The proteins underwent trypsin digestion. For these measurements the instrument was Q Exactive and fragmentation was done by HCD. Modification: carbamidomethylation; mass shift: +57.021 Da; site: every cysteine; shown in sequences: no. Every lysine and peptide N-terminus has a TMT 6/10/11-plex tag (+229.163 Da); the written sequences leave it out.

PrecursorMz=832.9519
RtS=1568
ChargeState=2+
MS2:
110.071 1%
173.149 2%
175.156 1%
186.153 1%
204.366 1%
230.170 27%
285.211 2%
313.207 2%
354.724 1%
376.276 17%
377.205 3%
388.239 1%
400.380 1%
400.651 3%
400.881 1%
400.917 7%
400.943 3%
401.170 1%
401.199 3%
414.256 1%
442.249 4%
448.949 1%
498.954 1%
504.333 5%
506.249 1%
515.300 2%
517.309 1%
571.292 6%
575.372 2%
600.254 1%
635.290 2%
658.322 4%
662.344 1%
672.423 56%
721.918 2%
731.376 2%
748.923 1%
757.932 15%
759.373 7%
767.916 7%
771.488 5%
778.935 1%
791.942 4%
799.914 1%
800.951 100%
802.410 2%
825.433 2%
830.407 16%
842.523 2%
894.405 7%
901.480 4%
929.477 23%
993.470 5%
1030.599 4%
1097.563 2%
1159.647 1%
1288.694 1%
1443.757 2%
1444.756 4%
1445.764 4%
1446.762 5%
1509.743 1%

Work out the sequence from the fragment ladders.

The precursor is at m/z 832.9519, its charge is 2+, and its neutral mass is 1663.889 Da.

y series from the C-terminal end, starting value H2O + H+ (19.018):
y1 376.276: +357.258 = K(+229.16)
y2 504.333: +128.057 = Q
y3 575.372: +71.039 = A
y4 672.423: +97.051 = P
y5 771.488: +99.065 = V
y6 842.523: +71.035 = A
y8 1030.599: +188.076 = maybe G + M, or S + T; order not shown
y9 1159.647: +129.048 = E
y10 1288.694: +129.047 = E
From the final y ion to the full peptide (MH+): 376.20 = M(+15.99) with the terminal +229.16

For the b series, read from the N-terminus and start from a proton (1.007):
b1 377.205: +376.198 = M(+15.99) with the terminal +229.16
b2 506.249: +129.044 = E
b3 635.290: +129.041 = E
b(n) 894.405: +259.115 = maybe C(+57.02) + V, or M + Q; order not shown
b(n) 993.470: +99.065 = V

Result: M[+15.9949]EE[188.076]AVPAQK, incomplete where a mass is shown.

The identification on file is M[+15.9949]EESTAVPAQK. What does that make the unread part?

188.076 = ST (calculated 188.080)
Peptide mass: 1663.886 Da (calculated).

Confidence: very high, 99%
Matched peaks:
- 230.170: cleaved tag
- 376.276: y1
- 377.205: b1
- 442.249: b2-CH4SO
- 504.333: y2
- 506.249: b2
- 571.292: b3-CH4SO
- 575.372: y3
- 635.290: b3
- 658.322: b4-CH4SO
- 672.423: y4
- 759.373: b5-CH4SO
- 771.488: y5
- 800.951: precursor-CH4SO^2
- 830.407: b6-CH4SO
- 842.523: y6
- 894.405: b6
- 929.477: b7-CH4SO
- 993.470: b7
- 1030.599: y8
- 1097.563: b9-CH4SO
- 1159.647: y9
- 1288.694: y10